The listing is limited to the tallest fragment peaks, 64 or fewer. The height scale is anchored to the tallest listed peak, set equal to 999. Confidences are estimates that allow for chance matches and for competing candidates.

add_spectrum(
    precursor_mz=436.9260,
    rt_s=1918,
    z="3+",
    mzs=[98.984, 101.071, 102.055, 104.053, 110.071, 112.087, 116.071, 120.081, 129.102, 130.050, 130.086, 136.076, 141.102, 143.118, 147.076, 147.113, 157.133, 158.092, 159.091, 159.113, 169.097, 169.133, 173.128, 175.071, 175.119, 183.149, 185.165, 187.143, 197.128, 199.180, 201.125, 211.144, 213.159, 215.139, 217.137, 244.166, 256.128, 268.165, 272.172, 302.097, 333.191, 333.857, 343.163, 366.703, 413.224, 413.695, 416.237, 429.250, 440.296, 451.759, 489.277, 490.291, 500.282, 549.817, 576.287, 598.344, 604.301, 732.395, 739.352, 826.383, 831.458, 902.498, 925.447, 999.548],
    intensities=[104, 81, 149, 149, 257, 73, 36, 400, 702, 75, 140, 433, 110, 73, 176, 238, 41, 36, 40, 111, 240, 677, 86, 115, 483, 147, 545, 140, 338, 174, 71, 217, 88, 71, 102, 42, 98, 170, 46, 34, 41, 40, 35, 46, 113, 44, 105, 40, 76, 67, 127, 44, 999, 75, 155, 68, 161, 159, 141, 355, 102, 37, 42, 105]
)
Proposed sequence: LPVPAVKDTVNR
Assignment confidence: 0.99
Formula: C58H101N17O17
Protein's organism: Homo sapiens
Residues the ladder does not order: T9-N11
Explained peaks:
112.09	Imm-R-NH3
158.09	y1-NH3
175.12	y1
183.15	a2
211.14	b2
268.17	internal-VPA
333.86	y9+++
366.70	y6++
416.24	y7++
451.76	y8++
489.28	y4
500.28	y9++
549.82	y10++
598.34	y11++
604.30	y5
732.40	y6
831.46	y7
902.50	y8
999.55	y9

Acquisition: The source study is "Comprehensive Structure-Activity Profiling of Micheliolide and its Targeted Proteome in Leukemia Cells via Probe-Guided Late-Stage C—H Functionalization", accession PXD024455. Derived from Homo sapiens. Conditions of this sample: strain: M9-ENL1; material: cell lysate; extract: neutravidin pull-down with biotinylated micheliolide probe. The proteins had been digested by trypsin. Data were collected with HCD fragmentation on Q Exactive Plus.